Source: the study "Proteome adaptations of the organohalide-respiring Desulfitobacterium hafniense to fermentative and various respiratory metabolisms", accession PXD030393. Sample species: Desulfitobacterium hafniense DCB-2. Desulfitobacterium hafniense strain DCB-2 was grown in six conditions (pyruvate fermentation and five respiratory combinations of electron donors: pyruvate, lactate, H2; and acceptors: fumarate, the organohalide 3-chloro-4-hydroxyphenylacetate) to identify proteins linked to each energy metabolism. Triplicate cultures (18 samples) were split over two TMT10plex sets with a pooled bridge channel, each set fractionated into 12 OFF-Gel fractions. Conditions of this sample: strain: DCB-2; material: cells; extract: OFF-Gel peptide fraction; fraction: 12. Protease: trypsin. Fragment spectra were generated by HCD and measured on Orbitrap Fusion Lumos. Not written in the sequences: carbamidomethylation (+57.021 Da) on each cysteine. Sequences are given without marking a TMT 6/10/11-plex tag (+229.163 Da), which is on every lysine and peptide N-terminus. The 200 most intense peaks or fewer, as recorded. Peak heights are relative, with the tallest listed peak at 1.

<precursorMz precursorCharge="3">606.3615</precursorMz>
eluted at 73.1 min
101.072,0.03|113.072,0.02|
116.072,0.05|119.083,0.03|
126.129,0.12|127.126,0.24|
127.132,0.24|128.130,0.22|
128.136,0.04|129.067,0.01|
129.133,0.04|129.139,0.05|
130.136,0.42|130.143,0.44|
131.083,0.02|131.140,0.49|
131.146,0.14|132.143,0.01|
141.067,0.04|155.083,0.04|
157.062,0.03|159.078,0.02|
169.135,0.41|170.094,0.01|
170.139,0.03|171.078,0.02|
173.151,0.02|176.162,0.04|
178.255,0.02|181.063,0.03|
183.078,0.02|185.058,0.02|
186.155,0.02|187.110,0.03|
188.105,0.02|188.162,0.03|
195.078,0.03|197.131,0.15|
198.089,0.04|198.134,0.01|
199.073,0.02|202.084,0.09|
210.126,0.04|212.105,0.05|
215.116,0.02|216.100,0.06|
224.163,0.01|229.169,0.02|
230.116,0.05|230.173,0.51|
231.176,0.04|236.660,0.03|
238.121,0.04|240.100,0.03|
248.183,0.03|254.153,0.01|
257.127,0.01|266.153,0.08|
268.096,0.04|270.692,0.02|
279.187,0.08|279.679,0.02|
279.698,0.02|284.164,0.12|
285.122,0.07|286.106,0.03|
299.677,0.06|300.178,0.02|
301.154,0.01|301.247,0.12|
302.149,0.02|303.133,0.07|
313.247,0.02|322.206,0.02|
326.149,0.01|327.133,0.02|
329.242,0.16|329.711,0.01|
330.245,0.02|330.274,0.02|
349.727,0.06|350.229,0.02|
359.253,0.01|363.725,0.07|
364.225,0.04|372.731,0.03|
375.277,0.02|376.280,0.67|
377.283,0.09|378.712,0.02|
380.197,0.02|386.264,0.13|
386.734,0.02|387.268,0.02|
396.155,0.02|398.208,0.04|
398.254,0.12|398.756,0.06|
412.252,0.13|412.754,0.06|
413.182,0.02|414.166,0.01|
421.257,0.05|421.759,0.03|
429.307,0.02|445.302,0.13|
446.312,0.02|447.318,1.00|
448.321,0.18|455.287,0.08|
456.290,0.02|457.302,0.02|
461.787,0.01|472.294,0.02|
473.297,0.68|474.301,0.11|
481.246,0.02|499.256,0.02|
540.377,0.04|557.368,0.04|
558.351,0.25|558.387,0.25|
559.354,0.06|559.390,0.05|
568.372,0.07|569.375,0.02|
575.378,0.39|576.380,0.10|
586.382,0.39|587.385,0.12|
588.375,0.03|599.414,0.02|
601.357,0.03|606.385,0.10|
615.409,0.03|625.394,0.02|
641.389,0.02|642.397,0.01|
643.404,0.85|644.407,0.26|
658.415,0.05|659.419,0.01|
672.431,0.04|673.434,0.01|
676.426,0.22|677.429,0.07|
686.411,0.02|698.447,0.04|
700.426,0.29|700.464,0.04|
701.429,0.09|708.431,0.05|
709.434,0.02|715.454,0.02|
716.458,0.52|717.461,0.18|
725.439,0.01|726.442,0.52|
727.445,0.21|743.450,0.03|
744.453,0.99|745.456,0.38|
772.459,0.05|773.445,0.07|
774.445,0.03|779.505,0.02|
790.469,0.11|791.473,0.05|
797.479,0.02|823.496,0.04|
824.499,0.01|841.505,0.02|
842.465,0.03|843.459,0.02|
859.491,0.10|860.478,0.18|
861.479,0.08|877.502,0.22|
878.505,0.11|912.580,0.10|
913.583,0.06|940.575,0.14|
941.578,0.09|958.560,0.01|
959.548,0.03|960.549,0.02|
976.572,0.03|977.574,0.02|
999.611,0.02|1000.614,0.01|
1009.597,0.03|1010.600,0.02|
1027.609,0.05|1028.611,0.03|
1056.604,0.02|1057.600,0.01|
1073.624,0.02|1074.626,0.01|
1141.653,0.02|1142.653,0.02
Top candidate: VGSIGTPVSNTQAK, secure
Molecular formula: C73[13C]8H139N19[15N]2O25
Calculated monoisotopic mass: 1816.0460 Da
Explained intensity: 84%
Protein match: AMP-dependent synthetase and ligase (Dhaf_3638, B8FQW8)
Taxon: Desulfitobacterium hafniense
Measured neutral mass: 1816.063 Da
Order not fixed by the main ion series: none
Peak labels: imm(Q) = 101.072, reporter ion = 126.129, reporter ion = 127.126, reporter ion = 127.132, reporter ion = 128.130, reporter ion = 128.136, reporter ion = 129.133, reporter ion = 129.139, reporter ion = 130.136, reporter ion = 130.143, GT-CO internal = 131.083, reporter ion = 131.140, reporter ion = 131.146, reporter ion+i = 132.143, GT-H2O internal = 141.067, GT internal = 159.078, PV-CO internal = 169.135, PV-CO internal+i = 170.139, VS internal = 187.110, NT-CO internal = 188.105, PV internal = 197.131, NT-H2O internal = 198.089, PV internal+i = 198.134, SN internal = 202.084, TQ-H2O internal = 212.105, NT internal = 216.100, y2²⁺ = 224.163, TQ internal = 230.116, cleaved tag = 230.173, cleaved tag+i = 231.176, PVS-H2O internal = 266.153, y3-NH3²⁺ = 279.679, PVS internal = 284.164, SNT-H2O internal = 285.122, VSN internal = 301.154, a1 = 301.247, SNT internal = 303.133, b1 = 329.242, y4-H2O²⁺ = 329.711, b1+i = 330.245, y1-NH3 = 359.253, y1 = 376.280, y1+i = 377.283, b2 = 386.264, y5-H2O²⁺ = 386.734, b2+i = 387.268, PVSN internal = 398.208, y2-H2O = 429.307, a3 = 445.302, y2 = 447.318, y2+i = 448.321, b3-H2O = 455.287, b3-H2O+i = 456.290, b3 = 473.297, b3+i = 474.301, PVSNT internal = 499.256, y3-H2O = 557.368, y3-NH3 = 558.351, a4 = 558.387, y3-NH3+i = 559.354, a4+i = 559.390, b4-H2O = 568.372, b4-H2O+i = 569.375, y3 = 575.378, y3+i = 576.380, b4 = 586.382, b4+i = 587.385, a5 = 615.409, b5-H2O = 625.394, b5 = 643.404, b5+i = 644.407, y4-H2O = 658.415, y4-H2O+i = 659.419, y4 = 676.426, y4+i = 677.429, a6 = 716.458, a6+i = 717.461, b6-H2O = 726.442, b6-H2O+i = 727.445, b6 = 744.453, b6+i = 745.456, y5-H2O = 772.459, y5-NH3 = 773.445, y5-NH3+i = 774.445, y5 = 790.469, y5+i = 791.473, b7-H2O = 823.496, b7-H2O+i = 824.499, b7 = 841.505, y6-H2O = 859.491, y6-NH3 = 860.478, y6-NH3+i = 861.479, y6 = 877.502, y6+i = 878.505, a8 = 912.580, a8+i = 913.583, b8 = 940.575, b8+i = 941.578, y7-H2O = 958.560, y7-NH3 = 959.548, y7-NH3+i = 960.549, y7 = 976.572, y7+i = 977.574, a9 = 999.611, a9+i = 1000.614, b9-H2O = 1009.597, b9-H2O+i = 1010.600, b9 = 1027.609, b9+i = 1028.611, y8-NH3 = 1056.604, y8-NH3+i = 1057.600, y8 = 1073.624, y8+i = 1074.626, b10 = 1141.653, b10+i = 1142.653